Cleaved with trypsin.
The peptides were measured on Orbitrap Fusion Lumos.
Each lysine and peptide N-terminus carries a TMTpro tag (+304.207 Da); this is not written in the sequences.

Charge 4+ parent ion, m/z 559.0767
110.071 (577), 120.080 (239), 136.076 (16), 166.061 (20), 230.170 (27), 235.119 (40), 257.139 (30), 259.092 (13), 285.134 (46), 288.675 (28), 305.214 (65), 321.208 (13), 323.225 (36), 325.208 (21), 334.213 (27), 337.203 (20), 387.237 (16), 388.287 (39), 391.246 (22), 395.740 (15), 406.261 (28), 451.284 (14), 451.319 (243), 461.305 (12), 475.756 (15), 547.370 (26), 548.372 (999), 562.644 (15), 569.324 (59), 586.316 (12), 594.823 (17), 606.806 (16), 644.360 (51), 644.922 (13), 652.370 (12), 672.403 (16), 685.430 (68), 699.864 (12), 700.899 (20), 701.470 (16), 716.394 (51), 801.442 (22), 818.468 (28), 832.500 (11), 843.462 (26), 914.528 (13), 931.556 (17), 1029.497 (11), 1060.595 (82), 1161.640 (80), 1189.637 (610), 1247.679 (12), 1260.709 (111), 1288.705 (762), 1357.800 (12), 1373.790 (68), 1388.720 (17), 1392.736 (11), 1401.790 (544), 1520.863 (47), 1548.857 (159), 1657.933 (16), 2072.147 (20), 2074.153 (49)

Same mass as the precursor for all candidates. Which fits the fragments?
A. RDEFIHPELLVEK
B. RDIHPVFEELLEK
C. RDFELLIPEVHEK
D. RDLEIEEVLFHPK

Candidate D: RDLEIEEVLFHPK. Matched b and y fragment ions: 3 for A, 3 for B, 3 for C and 15 for D.

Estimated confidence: very strong, 99%
Ions assigned:
451.32	y1
548.37	y2
685.43	y3
832.50	y4
1657.93	y11
288.68	b2²⁺
818.47	b4
931.56	b5
1060.60	b6
1189.64	b7
1288.71	b8
1401.79	b9
1548.86	b10
843.46	b11²⁺
562.64	b11³⁺
672.40	b3-NH3
801.44	b4-NH3
914.53	b5-NH3
586.32	b7-H2O²⁺
1161.64	a7
1260.71	a8
1373.79	a9
1520.86	a10
235.12	int. HP
257.14	int. FH-CO
259.09	int. EE
285.13	int. FH
110.07	Imm-H
120.08	Imm-F
305.21	tag ion